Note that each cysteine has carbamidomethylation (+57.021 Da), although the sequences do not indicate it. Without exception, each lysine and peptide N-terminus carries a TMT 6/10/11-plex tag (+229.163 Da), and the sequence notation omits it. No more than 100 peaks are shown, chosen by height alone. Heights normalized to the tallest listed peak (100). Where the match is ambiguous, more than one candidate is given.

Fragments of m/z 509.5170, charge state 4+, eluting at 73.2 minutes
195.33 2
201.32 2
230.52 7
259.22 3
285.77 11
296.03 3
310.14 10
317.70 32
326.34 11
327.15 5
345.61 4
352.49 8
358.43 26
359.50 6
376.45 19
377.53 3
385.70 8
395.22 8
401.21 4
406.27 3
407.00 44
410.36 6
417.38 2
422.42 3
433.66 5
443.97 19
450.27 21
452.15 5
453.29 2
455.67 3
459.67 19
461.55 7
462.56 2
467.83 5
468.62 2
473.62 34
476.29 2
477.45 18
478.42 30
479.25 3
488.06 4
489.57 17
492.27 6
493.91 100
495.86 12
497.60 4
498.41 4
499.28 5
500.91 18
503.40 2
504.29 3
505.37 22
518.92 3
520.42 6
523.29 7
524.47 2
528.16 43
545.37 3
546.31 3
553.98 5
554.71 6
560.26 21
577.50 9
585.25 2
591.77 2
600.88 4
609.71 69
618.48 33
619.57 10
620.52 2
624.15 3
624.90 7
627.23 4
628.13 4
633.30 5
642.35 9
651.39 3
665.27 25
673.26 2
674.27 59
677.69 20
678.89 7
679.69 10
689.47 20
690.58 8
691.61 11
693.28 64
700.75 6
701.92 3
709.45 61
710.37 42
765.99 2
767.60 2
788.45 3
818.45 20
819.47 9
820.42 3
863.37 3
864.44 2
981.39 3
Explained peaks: 376.45 (y1 +K), 523.29 (y2 +M(ox)), 651.39 (y3 +Q), 326.34 (y3^2), 788.45 (y4 +H), 528.16 (y6^2 +HE), 352.49 (y6^3), 609.71 (y7^2 +Y), 407.00 (y7^3), 674.27 (y8^2 +E), 709.45 (y9^2 +A), 473.62 (y9^3), 618.48 (b3 +QFL), 689.47 (b4 +A), 818.45 (b5 +E), 693.28 (b9^2), 477.45 (a2), 358.43 (b1 or y1-H2O), 560.26 (b7^2 or y11^3), 377.53 (y1 M+1), 524.47 (y2 M+1), 619.57 (b3 M+1), 690.58 (b4 M+1), 819.47 (b5 M+1)
Assignment: QFLAEYHEHQM(ox)K
Confidence: 99%
PTMs: oxidation on M11; From protein: Serine protease HTRA4 (HTRA4, P83105); Precursor neutral mass: 2034.039 Da

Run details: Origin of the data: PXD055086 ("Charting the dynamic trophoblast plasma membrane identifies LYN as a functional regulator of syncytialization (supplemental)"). The specimen is from Homo sapiens. Sample conditions: extract: streptavidin enrichment of proximity-biotinylated plasma membrane proteins. enzyme=trypsin. Peptides were fragmented with CID and the spectra were recorded on Orbitrap Fusion Lumos. Expect fragment mass errors of up to 0.5 m/z.